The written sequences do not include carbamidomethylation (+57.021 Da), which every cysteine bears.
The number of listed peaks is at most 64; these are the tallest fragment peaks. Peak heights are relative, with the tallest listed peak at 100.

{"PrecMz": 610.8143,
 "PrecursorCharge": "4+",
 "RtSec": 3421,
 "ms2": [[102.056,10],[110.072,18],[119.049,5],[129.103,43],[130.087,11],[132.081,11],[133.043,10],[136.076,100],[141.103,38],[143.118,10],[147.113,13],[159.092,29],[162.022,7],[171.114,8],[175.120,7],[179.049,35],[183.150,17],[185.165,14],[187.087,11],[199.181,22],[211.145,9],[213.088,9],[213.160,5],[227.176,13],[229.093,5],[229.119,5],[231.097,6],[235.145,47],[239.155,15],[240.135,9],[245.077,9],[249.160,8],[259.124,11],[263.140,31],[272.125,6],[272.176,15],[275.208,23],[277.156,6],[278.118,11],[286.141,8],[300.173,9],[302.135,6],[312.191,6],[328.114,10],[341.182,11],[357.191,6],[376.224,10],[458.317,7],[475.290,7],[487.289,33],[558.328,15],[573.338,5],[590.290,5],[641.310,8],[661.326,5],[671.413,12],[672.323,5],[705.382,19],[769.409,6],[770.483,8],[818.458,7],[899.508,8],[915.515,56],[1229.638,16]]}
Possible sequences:
1) IVGDVLGSYHPHGDASVYDALVR	0.60
2) other	0.40
Precursor neutral mass: 2439.228 Da
What each peak is: imm(H) 110.072 | imm(Y) 136.076 | y1 175.120 | a2 185.165 | b2 213.160 | y4 458.317 | y5 573.338
Further peaks fit a co-eluting peptide: LWGLDETVPLTEAEKK (3+, m/z 610.33): y1 147.113 | y2 275.208 | b2 300.173 | b3 357.191 | y4 475.290 | y6 705.382 | y7 818.458 | y8 915.515

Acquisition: Sample details: material: cell pellet. The digest was prepared with trypsin. Instrument | Q Exactive.